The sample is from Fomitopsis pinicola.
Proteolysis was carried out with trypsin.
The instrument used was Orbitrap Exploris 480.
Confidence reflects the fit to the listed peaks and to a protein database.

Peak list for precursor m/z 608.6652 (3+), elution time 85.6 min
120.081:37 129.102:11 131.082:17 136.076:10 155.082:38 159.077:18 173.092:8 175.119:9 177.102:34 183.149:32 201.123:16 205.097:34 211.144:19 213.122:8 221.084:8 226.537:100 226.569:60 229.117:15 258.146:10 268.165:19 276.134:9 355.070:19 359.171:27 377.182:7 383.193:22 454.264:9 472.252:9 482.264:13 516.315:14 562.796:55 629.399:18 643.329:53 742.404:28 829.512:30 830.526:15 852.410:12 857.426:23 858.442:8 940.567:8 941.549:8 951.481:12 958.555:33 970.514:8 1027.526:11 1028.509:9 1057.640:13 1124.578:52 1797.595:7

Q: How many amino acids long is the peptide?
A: Number of residues: 17.

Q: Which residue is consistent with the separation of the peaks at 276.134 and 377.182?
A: It works out to 101.048, which fits threonine (T) (residue mass 101.048).

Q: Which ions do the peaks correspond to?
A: 120.081: imm. F; 175.119: y1; 177.102: a2; 205.097: b2; 268.165: int LPG; 276.134: b3; 359.171: b4-H2O; 377.182: b4; 383.193: int PGID; 472.252: b5-H2O; 482.264: int PGIDV; 562.796: y10 2+; 643.329: y5; 742.404: y6; 857.426: y7; 970.514: y8; 1027.526: y9; 1124.578: y10

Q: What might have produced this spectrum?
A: GFATIPLPGIDVPFHSR (0.99)
Probably mixed in: SAVESLLEIVR (2+, m/z 608.35): 159.077: b2; 258.146: b3; 516.315: y4; 629.399: y5; 829.512: y7; 958.555: y8